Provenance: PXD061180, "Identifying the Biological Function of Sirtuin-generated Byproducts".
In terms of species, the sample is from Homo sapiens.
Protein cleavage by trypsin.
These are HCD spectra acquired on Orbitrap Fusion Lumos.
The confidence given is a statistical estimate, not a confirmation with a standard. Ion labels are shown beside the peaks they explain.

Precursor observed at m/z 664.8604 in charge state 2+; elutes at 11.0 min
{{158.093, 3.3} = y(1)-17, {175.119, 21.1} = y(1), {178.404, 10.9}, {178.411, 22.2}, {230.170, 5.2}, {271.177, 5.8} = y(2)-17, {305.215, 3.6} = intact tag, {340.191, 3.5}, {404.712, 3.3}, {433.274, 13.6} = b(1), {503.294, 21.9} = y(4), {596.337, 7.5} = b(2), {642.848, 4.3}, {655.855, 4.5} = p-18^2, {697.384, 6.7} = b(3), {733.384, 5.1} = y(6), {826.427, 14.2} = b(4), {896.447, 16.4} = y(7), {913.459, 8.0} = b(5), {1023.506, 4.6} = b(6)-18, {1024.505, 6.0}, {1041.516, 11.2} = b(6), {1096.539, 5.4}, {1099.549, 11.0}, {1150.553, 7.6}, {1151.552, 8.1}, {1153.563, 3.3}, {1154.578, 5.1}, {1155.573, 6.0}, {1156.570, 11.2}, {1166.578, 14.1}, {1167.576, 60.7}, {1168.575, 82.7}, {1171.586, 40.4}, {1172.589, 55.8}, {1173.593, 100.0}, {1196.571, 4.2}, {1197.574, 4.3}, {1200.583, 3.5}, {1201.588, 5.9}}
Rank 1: [+304.2071]-QYTESQLR
Assignment confidence: very strong
Modifications: a TMTpro tag on the N-terminus
Error: +0.4 ppm
Explained intensity: 23%
Bonds covered: 7 of 7
Source protein: TP53-binding protein 1 (TP53BP1, Q12888)
Protein positions: 1774-1781